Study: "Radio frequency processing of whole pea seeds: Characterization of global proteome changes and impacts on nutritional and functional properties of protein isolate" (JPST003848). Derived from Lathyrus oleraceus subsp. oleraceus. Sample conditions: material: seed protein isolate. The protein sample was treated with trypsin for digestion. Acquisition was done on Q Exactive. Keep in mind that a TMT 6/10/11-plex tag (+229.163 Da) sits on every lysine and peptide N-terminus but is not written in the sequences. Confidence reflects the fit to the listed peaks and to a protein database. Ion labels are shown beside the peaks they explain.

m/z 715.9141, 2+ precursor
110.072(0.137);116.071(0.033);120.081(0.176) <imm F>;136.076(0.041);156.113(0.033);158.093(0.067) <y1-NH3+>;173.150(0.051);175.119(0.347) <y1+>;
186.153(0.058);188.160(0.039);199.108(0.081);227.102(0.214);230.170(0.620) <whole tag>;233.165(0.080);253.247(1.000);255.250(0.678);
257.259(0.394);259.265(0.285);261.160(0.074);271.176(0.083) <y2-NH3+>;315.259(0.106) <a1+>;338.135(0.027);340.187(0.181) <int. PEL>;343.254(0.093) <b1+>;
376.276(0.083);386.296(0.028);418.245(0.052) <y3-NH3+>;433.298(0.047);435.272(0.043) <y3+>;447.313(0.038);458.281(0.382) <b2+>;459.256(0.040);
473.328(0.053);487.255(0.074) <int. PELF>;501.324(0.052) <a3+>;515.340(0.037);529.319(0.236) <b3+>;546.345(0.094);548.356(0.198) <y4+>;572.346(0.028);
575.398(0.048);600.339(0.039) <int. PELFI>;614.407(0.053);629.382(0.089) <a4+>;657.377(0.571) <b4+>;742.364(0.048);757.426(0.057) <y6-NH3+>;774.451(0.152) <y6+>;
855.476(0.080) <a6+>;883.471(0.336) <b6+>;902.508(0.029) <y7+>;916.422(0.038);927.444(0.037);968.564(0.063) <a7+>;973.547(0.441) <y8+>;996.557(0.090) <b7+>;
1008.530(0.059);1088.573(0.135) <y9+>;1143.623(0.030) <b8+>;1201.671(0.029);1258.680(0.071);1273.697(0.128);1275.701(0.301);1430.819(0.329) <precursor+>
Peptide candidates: {"LDAQPELFIR": "confident, 99%"}
Modified residues: only the fixed ones
Elemental formula: C63[13C]4H108N15[15N]O18
Monoisotopic mass: 1429.8132 Da
Precursor error: +0.3 ppm
Intensity explained: 53%
Bond coverage: 8 of 9
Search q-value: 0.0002
Precursor neutral mass: 1429.814 Da